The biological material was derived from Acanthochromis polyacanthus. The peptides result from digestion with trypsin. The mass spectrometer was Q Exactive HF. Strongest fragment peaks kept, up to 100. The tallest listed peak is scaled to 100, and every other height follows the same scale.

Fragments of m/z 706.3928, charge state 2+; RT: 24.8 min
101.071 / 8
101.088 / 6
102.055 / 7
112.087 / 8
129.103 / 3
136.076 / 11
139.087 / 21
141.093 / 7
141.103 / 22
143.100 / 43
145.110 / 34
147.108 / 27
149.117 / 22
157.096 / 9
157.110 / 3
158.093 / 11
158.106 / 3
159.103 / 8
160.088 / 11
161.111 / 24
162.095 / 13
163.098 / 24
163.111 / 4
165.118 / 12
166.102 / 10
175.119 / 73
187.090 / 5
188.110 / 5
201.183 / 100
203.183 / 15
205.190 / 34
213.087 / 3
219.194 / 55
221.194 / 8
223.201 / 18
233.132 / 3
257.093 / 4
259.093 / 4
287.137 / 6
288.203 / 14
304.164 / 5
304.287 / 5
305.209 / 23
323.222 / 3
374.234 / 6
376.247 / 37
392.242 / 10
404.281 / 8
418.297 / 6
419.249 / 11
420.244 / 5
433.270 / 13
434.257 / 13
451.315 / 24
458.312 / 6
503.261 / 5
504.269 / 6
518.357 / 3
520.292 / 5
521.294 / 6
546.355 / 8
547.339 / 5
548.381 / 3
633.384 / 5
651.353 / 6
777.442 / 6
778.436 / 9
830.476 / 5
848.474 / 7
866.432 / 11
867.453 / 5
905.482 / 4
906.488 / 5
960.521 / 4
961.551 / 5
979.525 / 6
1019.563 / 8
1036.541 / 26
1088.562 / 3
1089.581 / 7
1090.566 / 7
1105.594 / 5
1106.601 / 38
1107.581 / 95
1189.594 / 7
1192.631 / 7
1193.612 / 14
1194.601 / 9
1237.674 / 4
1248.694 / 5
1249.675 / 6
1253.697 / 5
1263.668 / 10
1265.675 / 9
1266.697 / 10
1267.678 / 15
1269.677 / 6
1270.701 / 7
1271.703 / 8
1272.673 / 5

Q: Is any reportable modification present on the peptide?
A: Yes - an iTRAQ 8-plex tag on the N-terminus.

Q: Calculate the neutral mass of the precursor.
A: Subtract 1.00728 from the m/z and multiply the result by 2: 1410.771 Da.

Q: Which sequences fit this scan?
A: [+304.2054]-AGLSQSLFER (prob. 99%)

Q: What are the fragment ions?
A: Imm-Q at 101.071, Imm-E at 102.055, Imm-R-NH3 at 112.087, y1-H2O at 157.110, y1-NH3 at 158.093, y1 at 175.119, y2-NH3 at 287.137, y2 at 304.164, b1 at 376.247, b2 at 433.270, a3 at 518.357, b3 at 546.355, b4 at 633.384, y5 at 651.353, b6-H2O at 830.476, b6 at 848.474, y7 at 866.432, b7 at 961.551, y8 at 979.525, y9 at 1036.541, b9 at 1237.674

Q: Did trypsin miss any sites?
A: None.